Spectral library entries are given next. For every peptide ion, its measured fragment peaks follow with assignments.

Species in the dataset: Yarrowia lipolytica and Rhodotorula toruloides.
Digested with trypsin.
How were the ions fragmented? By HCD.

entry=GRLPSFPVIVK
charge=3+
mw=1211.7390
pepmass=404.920
Masse 789.486 Int. 2 (y7)
Masse 702.454 Int. 5 (y6)
Masse 658.366 Int. 37 (b6)
Masse 640.356 Int. 5 (b6-H2O)
Masse 630.371 Int. 39 (a6)
Masse 628.356 Int. 3
Masse 612.361 Int. 3
Masse 600.361 Int. 2
Masse 555.385 Int. 86 (y5)
Masse 511.298 Int. 81 (b5)
Masse 493.287 Int. 48 (b5-H2O)
Masse 483.303 Int. 21 (a5)
Masse 481.288 Int. 3
Masse 458.333 Int. 21 (y4)
Masse 448.230 Int. 1
Masse 441.293 Int. 1
Masse 429.260 Int. 10
Masse 427.291 Int. 2
Masse 409.280 Int. 13 (internal-PVIV)
Masse 381.285 Int. 7
Masse 378.213 Int. 2 (b7 2+)
Masse 369.214 Int. 1
Masse 364.215 Int. 3
Masse 359.264 Int. 26 (y3)
Masse 355.210 Int. 1
Masse 351.730 Int. 2 (y6 2+)
Masse 329.686 Int. 3 (b6 2+)
Masse 327.213 Int. 20 (b3)
Masse 320.681 Int. 2 (b6-H2O 2+)
Masse 316.183 Int. 3
Masse 315.689 Int. 14
Masse 310.211 Int. 39 (internal-PVI)
Masse 307.179 Int. 7
Masse 306.684 Int. 17
Masse 299.218 Int. 5 (a3)
Masse 298.171 Int. 5
Masse 296.196 Int. 1
Masse 293.178 Int. 2
Masse 284.173 Int. 1
Masse 278.196 Int. 57 (y5 2+)
Masse 273.144 Int. 6
Masse 256.154 Int. 2 (b5 2+)
Masse 255.660 Int. 4
Masse 249.662 Int. 4
Masse 247.147 Int. 2 (b5-H2O 2+)
Masse 246.180 Int. 21 (y2)
Masse 242.154 Int. 2
Masse 233.149 Int. 6
Masse 228.170 Int. 3 (y2-H2O)
Masse 214.129 Int. 11 (b2)
Masse 213.159 Int. 7 (internal-VI)
Masse 202.118 Int. 2
Masse 198.639 Int. 2
Masse 197.127 Int. 36 (internal-PV)
Masse 197.103 Int. 7 (b2-NH3)
Masse 185.164 Int. 7 (internal-VI-CO)
Masse 169.132 Int. 23 (internal-PV-CO)
Masse 157.096 Int. 2
Masse 147.112 Int. 17 (y1)
Masse 130.085 Int. 7 (y1-NH3)
Masse 129.101 Int. 9 (y1-H2O)
Masse 120.095 Int. 2
Masse 120.090 Int. 2
Masse 120.080 Int. 100 (imm(F))
Posterior probability: 99%

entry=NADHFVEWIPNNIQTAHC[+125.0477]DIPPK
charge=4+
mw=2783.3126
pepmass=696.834
Masse 1332.598 Int. 15
Masse 1236.570 Int. 6
Masse 1234.600 Int. 6 (y10)
Masse 1219.510 Int. 12
Masse 1180.610 Int. 6
Masse 1179.596 Int. 4
Masse 1164.621 Int. 5
Masse 1112.516 Int. 11 (b9)
Masse 1106.539 Int. 6 (y9)
Masse 1093.473 Int. 5
Masse 1051.552 Int. 45
Masse 999.429 Int. 54 (b8)
Masse 990.585 Int. 6
Masse 983.455 Int. 6
Masse 980.513 Int. 32
Masse 978.447 Int. 6
Masse 971.439 Int. 5 (a8)
Masse 934.448 Int. 4 (y7)
Masse 893.478 Int. 13
Masse 836.908 Int. 100 (y14 2+)
Masse 828.409 Int. 3
Masse 814.369 Int. 5
Masse 813.352 Int. 27 (b7)
Masse 806.446 Int. 6
Masse 797.386 Int. 4 (y6)
Masse 788.379 Int. 6 (y13 2+)
Masse 766.321 Int. 3
Masse 731.364 Int. 6 (y12 2+)
Masse 688.309 Int. 4
Masse 687.843 Int. 5
Masse 684.311 Int. 6 (b6)
Masse 680.300 Int. 22
Masse 679.316 Int. 21
Masse 666.804 Int. 6
Masse 662.304 Int. 3 (b11 2+)
Masse 610.261 Int. 9
Masse 585.236 Int. 4 (b5)
Masse 582.818 Int. 7
Masse 579.324 Int. 13
Masse 573.815 Int. 4
Masse 558.275 Int. 39 (y14 3+)
Masse 547.243 Int. 3
Masse 500.215 Int. 7 (b8 2+)
Masse 454.302 Int. 12 (y4)
Masse 413.237 Int. 6
Masse 342.202 Int. 14
Masse 341.218 Int. 31 (y3)
Masse 326.143 Int. 6 (internal-PNN)
Masse 272.174 Int. 6
Masse 262.150 Int. 5
Masse 244.165 Int. 5 (y2)
Masse 229.117 Int. 19 (internal-VE)
Masse 212.102 Int. 4 (internal-PN)
Masse 201.122 Int. 11 (internal-VE-CO)
Masse 185.164 Int. 4
Masse 178.313 Int. 11
Masse 175.119 Int. 4
Masse 159.091 Int. 18 (imm(W))
Masse 147.113 Int. 4 (y1)
Masse 136.075 Int. 4
Masse 133.085 Int. 4
Masse 130.064 Int. 7
Masse 129.101 Int. 5 (y1-H2O)
Masse 120.080 Int. 4 (imm(F))
Posterior probability: 99%

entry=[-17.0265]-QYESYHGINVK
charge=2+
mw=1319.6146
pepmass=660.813
Masse 1174.512 Int. 6 (b10)
Masse 1161.643 Int. 3
Masse 1075.445 Int. 12 (b9)
Masse 1033.576 Int. 21
Masse 961.404 Int. 7 (b8)
Masse 935.458 Int. 7
Masse 917.475 Int. 5 (y8)
Masse 904.534 Int. 32
Masse 848.321 Int. 4 (b7)
Masse 830.454 Int. 4 (y7)
Masse 791.450 Int. 57
Masse 791.305 Int. 4 (b6)
Masse 763.303 Int. 3 (a6)
Masse 720.414 Int. 100
Masse 703.385 Int. 2
Masse 667.388 Int. 11 (y6)
Masse 651.816 Int. 6 (prec-H2O 2+)
Masse 651.348 Int. 8
Masse 624.837 Int. 6
Masse 623.361 Int. 4
Masse 600.298 Int. 6
Masse 582.286 Int. 5
Masse 581.322 Int. 5
Masse 572.312 Int. 7
Masse 565.259 Int. 2
Masse 555.278 Int. 3
Masse 530.329 Int. 10 (y5)
Masse 529.260 Int. 10
Masse 523.767 Int. 3 (y9 2+)
Masse 522.314 Int. 5
Masse 511.251 Int. 5
Masse 501.264 Int. 6
Masse 491.176 Int. 3 (b4)
Masse 487.213 Int. 2
Masse 484.239 Int. 3
Masse 473.165 Int. 3 (b4-H2O)
Masse 459.244 Int. 5 (y8 2+)
Masse 425.203 Int. 3
Masse 418.242 Int. 2
Masse 416.177 Int. 18
Masse 404.143 Int. 3 (b3)
Masse 398.165 Int. 2
Masse 388.183 Int. 2
Masse 385.255 Int. 20
Masse 371.192 Int. 3
Masse 360.709 Int. 4
Masse 360.222 Int. 4 (y3)
Masse 354.166 Int. 3
Masse 345.139 Int. 5
Masse 334.195 Int. 4 (y6 2+)
Masse 287.134 Int. 4
Masse 275.101 Int. 3 (b2)
Masse 269.123 Int. 4
Masse 258.107 Int. 6
Masse 247.106 Int. 4 (a2)
Masse 246.179 Int. 3 (y2)
Masse 216.097 Int. 3
Masse 175.118 Int. 10
Masse 159.075 Int. 2
Masse 147.112 Int. 6 (y1)
Masse 130.085 Int. 5 (y1-NH3)
Masse 129.101 Int. 4 (y1-H2O)
Masse 120.080 Int. 2
Masse 110.070 Int. 5 (imm(H))
Posterior probability: 99%

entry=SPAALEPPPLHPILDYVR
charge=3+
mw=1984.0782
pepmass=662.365
Masse 1416.795 Int. 2 (y12)
Masse 1319.744 Int. 4 (y11)
Masse 1222.695 Int. 6 (y10)
Masse 1210.629 Int. 5
Masse 1123.596 Int. 4
Masse 1012.557 Int. 3 (y8)
Masse 980.561 Int. 1
Masse 973.536 Int. 1 (b10)
Masse 960.534 Int. 27
Masse 959.531 Int. 11
Masse 901.003 Int. 5 (y16 2+)
Masse 875.498 Int. 20 (y7)
Masse 865.486 Int. 8 (y15 2+)
Masse 863.481 Int. 4
Masse 862.479 Int. 2
Masse 834.916 Int. 1
Masse 829.966 Int. 8 (y14 2+)
Masse 792.442 Int. 3
Masse 791.443 Int. 2
Masse 773.425 Int. 7 (y13 2+)
Masse 764.420 Int. 25 (y13-H2O 2+)
Masse 708.904 Int. 100 (y12 2+)
Masse 679.361 Int. 3
Masse 678.356 Int. 3
Masse 665.362 Int. 1 (y5)
Masse 660.378 Int. 22 (y11 2+)
Masse 633.357 Int. 3 (y17 3+)
Masse 611.852 Int. 5 (y10 2+)
Masse 569.293 Int. 11 (b6)
Masse 562.303 Int. 16
Masse 561.802 Int. 3
Masse 555.803 Int. 2 (b11 2+)
Masse 551.284 Int. 3 (b6-H2O)
Masse 542.309 Int. 4 (internal-PPPLH)
Masse 541.298 Int. 2 (a6)
Masse 531.291 Int. 2
Masse 506.783 Int. 2 (y8 2+)
Masse 482.261 Int. 2 (internal-PAALE)
Masse 480.771 Int. 21
Masse 480.269 Int. 8
Masse 440.251 Int. 8 (b5)
Masse 437.250 Int. 4 (y3)
Masse 422.240 Int. 2 (b5-H2O)
Masse 412.256 Int. 3 (a5)
Masse 405.250 Int. 2 (internal-PPPL)
Masse 346.176 Int. 4
Masse 327.166 Int. 13 (b4)
Masse 309.155 Int. 1 (b4-H2O)
Masse 299.171 Int. 3 (a4)
Masse 288.202 Int. 1
Masse 256.129 Int. 10 (b3)
Masse 243.133 Int. 1 (internal-LE)
Masse 240.134 Int. 2 (internal-PAA)
Masse 238.118 Int. 2 (b3-H2O)
Masse 201.123 Int. 4
Masse 185.091 Int. 6 (b2)
Masse 183.112 Int. 1
Masse 178.317 Int. 2
Masse 175.118 Int. 2 (y1)
Masse 169.097 Int. 3 (internal-PA)
Masse 157.096 Int. 4 (a2)
Masse 141.102 Int. 2 (internal-PA-CO)
Masse 136.075 Int. 13 (imm(Y))
Masse 110.071 Int. 3 (imm(H))
Posterior probability: 99%

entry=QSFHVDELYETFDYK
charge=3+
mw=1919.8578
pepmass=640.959
Masse 1322.575 Int. 8 (y10)
Masse 1119.508 Int. 10 (b9)
Masse 1102.482 Int. 9 (b9-NH3)
Masse 1078.512 Int. 9 (y8)
Masse 1006.414 Int. 4
Masse 965.424 Int. 79 (y7)
Masse 956.446 Int. 55 (b8)
Masse 947.411 Int. 6 (y7-H2O)
Masse 939.420 Int. 38 (b8-NH3)
Masse 938.433 Int. 14 (b8-H2O)
Masse 929.410 Int. 7
Masse 928.450 Int. 6 (a8)
Masse 911.419 Int. 4
Masse 843.364 Int. 56 (b7)
Masse 828.388 Int. 4
Masse 826.338 Int. 54 (b7-NH3)
Masse 825.354 Int. 16 (b7-H2O)
Masse 802.361 Int. 80 (y6)
Masse 797.344 Int. 5 (b13-H2O 2+)
Masse 784.352 Int. 16 (y6-H2O)
Masse 714.325 Int. 5 (b6)
Masse 697.297 Int. 18 (b6-NH3)
Masse 696.313 Int. 5 (b6-H2O)
Masse 673.320 Int. 67 (y5)
Masse 656.252 Int. 5
Masse 638.247 Int. 7
Masse 634.959 Int. 13 (prec-H2O 3+)
Masse 629.288 Int. 5
Masse 624.327 Int. 4
Masse 599.293 Int. 8 (b5)
Masse 582.269 Int. 8 (b5-NH3)
Masse 581.282 Int. 5 (b5-H2O)
Masse 572.274 Int. 20 (y4)
Masse 554.268 Int. 4 (y4-H2O)
Masse 483.205 Int. 14 (b4-NH3)
Masse 482.215 Int. 10 (b4-H2O)
Masse 481.209 Int. 5
Masse 478.728 Int. 6 (b8 2+)
Masse 475.180 Int. 6
Masse 469.721 Int. 12 (b8-H2O 2+)
Masse 464.730 Int. 9
Masse 455.725 Int. 7
Masse 425.202 Int. 16 (y3)
Masse 422.183 Int. 12 (b7 2+)
Masse 413.180 Int. 33 (b7-H2O 2+)
Masse 399.183 Int. 9
Masse 379.125 Int. 5
Masse 364.151 Int. 8 (internal-TFD)
Masse 357.665 Int. 5 (b6 2+)
Masse 349.150 Int. 4 (b6-NH3 2+)
Masse 348.658 Int. 14 (b6-H2O 2+)
Masse 337.165 Int. 4 (y5 2+)
Masse 310.176 Int. 51 (y2)
Masse 293.113 Int. 9 (internal-YE)
Masse 265.117 Int. 9 (internal-YE-CO)
Masse 227.102 Int. 5
Masse 178.314 Int. 13
Masse 147.112 Int. 9 (y1)
Masse 136.075 Int. 100 (imm(Y))
Masse 136.065 Int. 5
Masse 129.102 Int. 7 (y1-H2O)
Masse 120.080 Int. 8 (imm(F))
Masse 119.048 Int. 4
Masse 110.071 Int. 4 (imm(H))
Posterior probability: 99%